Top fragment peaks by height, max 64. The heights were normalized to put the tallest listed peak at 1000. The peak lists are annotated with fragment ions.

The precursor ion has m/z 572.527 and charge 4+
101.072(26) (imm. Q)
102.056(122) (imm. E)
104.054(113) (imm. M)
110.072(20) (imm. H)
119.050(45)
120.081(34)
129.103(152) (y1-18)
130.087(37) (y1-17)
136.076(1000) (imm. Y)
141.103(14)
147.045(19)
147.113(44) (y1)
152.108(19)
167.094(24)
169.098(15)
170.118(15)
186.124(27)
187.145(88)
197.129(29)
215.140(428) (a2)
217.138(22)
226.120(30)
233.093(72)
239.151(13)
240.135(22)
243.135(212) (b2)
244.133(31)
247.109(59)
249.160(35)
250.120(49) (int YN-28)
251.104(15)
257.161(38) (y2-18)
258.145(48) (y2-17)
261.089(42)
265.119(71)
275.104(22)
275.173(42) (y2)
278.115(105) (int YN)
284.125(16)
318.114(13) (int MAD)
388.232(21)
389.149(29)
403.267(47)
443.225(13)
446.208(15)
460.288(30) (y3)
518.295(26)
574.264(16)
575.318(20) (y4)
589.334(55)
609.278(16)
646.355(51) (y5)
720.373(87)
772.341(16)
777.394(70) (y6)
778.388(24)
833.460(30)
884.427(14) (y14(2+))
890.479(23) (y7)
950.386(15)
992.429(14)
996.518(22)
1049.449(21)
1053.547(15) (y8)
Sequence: LEYNYNSHNVYIMADK(+57.02)QK
Match confidence: less likely, 30%
Other possibilities: LEYNYNSH(+57.02)NVYIMADKQK (less likely, 25%); LEYNYNSHNVYIM(+57.02)ADKQK (less likely, 10%)
Positional isomers that this scan does not fully resolve.

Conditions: In terms of species, the sample is from Homo sapiens. The proteins underwent trypsin digestion. Mass spectrometer Orbitrap Fusion Lumos, fragmentation HCD.